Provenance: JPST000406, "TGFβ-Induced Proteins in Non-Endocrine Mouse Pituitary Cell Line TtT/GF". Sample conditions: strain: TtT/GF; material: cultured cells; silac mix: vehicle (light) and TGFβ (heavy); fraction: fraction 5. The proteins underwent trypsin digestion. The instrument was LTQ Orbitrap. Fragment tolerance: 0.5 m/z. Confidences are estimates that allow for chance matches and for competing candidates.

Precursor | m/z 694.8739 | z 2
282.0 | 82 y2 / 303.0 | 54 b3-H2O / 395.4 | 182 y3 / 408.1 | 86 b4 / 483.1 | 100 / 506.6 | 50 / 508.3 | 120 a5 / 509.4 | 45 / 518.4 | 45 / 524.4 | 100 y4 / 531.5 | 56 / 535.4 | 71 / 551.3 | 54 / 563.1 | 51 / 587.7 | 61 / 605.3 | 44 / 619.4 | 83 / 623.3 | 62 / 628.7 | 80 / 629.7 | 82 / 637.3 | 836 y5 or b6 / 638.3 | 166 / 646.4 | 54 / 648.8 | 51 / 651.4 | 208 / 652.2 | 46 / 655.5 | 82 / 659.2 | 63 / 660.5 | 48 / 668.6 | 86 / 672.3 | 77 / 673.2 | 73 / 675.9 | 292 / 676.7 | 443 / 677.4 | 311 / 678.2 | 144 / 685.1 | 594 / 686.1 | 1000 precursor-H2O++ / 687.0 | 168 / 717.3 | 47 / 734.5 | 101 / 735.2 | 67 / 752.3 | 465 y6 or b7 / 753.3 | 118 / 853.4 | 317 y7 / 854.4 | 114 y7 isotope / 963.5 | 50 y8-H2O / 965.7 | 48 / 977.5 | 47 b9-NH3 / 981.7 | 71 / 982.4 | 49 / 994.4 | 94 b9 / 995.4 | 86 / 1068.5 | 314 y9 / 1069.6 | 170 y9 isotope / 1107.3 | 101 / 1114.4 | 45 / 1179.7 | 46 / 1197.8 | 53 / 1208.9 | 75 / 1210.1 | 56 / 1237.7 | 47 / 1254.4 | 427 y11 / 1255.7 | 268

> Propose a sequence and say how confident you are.
K[Label:13C(6)]GESQTDIEITR[Label:13C(6)]
Certainty: 99%

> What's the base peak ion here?
Identity of m/z 686.1: precursor-H2O++ - the whole peptide after loss of water.